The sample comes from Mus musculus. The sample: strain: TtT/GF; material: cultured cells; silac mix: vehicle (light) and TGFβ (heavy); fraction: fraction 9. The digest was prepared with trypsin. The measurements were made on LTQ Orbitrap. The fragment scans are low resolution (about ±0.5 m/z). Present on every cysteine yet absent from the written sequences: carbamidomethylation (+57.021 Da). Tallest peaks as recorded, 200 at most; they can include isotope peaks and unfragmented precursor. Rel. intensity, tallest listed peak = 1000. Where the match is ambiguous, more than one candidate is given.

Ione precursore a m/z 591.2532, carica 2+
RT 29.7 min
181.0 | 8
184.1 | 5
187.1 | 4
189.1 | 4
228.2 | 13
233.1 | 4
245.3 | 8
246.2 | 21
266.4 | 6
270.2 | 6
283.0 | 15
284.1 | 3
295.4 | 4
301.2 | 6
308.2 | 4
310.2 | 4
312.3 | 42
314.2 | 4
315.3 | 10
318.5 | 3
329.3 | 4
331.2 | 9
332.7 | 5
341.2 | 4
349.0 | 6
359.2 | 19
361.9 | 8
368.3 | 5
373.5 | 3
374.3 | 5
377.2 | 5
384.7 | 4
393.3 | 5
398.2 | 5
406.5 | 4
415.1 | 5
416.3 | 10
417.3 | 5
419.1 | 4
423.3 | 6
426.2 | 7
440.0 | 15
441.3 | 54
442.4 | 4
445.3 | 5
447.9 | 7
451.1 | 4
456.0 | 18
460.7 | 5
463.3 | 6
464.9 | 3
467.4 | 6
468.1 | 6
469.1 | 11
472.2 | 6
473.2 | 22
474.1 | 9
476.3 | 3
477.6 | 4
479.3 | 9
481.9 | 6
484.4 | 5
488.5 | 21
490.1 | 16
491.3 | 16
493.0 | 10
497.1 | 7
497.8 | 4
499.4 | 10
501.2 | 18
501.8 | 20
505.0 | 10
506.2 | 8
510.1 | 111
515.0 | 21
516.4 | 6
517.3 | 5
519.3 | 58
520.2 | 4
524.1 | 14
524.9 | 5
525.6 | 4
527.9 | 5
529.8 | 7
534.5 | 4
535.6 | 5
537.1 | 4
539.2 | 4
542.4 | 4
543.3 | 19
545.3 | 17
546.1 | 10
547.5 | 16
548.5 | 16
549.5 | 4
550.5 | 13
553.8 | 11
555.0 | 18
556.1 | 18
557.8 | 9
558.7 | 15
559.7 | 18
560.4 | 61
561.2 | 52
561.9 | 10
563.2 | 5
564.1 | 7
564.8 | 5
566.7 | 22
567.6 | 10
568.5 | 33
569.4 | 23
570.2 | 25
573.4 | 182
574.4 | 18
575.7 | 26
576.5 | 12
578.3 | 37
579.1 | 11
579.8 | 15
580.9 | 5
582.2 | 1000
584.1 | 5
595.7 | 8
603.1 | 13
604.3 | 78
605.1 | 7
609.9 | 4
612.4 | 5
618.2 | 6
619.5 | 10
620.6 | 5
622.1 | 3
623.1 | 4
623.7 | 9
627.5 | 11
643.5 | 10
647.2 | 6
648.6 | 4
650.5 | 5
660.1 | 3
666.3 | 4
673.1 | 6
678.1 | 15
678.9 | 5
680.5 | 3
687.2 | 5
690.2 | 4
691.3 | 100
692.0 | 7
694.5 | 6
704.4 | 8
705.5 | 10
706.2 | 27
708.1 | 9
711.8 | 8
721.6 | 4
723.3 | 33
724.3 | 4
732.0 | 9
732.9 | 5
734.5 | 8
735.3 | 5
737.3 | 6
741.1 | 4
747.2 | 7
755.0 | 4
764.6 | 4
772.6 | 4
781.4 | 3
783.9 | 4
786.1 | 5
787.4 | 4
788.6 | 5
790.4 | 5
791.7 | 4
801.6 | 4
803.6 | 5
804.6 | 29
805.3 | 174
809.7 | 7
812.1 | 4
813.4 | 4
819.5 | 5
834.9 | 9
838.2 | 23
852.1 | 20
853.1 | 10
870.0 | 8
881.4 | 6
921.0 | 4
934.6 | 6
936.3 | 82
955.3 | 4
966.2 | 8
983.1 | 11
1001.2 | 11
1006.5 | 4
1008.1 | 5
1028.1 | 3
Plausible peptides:
* SGTMNSYEMR(+6.02) (very high, 99%)
Mods: a heavy SILAC label on R10
Molecular formula: C40[13C]6H74N14O18S2
Calculated mass: 1180.4948 Da
Mass error: -2.5 ppm
Cleavages seen: 7 of 9
Species: Mus musculus
Stretches of unproven order: S1-G2, M9-R10
Peaks accounted for: 246.2 -> b3+, 312.3 -> y2+, 441.3 -> y3+, 442.4 -> y3+ 13C, 473.2 -> b5-H2O+, 474.1 -> b5-H2O+ 13C, 510.1 -> y8-H2O++, 519.3 -> y8++, 560.4 -> b6-H2O+, 578.3 -> b6+, 582.2 -> precursor-H2O++, 604.3 -> y4+, 605.1 -> y4+ 13C, 691.3 -> y5+, 723.3 -> b7-H2O+, 724.3 -> b7-H2O+ 13C, 805.3 -> y6+, 936.3 -> y7+